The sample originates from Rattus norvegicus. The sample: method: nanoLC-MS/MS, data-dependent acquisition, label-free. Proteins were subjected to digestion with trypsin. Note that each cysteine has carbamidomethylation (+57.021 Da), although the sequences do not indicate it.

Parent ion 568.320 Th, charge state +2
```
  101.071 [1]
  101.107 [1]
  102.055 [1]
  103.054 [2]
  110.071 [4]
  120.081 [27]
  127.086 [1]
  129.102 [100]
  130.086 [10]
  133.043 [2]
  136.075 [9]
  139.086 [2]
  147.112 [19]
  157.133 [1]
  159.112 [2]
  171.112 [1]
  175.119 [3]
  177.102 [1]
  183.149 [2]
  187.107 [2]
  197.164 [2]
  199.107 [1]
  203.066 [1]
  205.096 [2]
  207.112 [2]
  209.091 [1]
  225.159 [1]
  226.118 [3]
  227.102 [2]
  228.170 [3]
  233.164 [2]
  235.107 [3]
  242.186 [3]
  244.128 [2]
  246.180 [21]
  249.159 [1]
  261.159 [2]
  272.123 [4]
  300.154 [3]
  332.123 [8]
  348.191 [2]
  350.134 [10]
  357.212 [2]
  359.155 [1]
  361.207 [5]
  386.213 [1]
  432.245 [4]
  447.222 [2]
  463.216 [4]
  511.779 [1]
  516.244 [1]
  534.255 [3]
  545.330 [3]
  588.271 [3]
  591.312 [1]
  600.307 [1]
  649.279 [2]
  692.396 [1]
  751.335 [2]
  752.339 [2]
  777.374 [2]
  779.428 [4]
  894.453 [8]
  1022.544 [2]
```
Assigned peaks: 147.112 = y1, 246.180 = y2, 361.207 = y3, 432.245 = y4, 545.330 = y5, 692.396 = y6, 779.428 = y7, 894.453 = y8, 1022.544 = y9, 511.779 = y9++, 242.186 = b2, 357.212 = b3, 591.312 = b5, 129.102 = y1-H2O, 130.086 = y1-NH3, 228.170 = y2-H2O, 225.159 = b2-NH3, 300.154 = LAD internal, 332.123 = DSF-H2O internal, 348.191 = SFL internal, 350.134 = DSF internal, 447.222 = FLAD internal, 463.216 = DSFL internal, 101.107 = imm K, 120.081 = imm F
Sequences that fit: {"LKDSFLADVK": "99%"}
Molecular formula: C52H86N12O16; Calculated monoisotopic mass: 1134.6285 Da; Explained intensity: 76%; Bonds covered: 9 of 9; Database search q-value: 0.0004; From protein: Corticosteroid-binding globulin (Serpina6, P31211); Location: 131-140; Organism: Rattus norvegicus; Precursor neutral mass: 1134.625 Da; Stretches of unproven order: none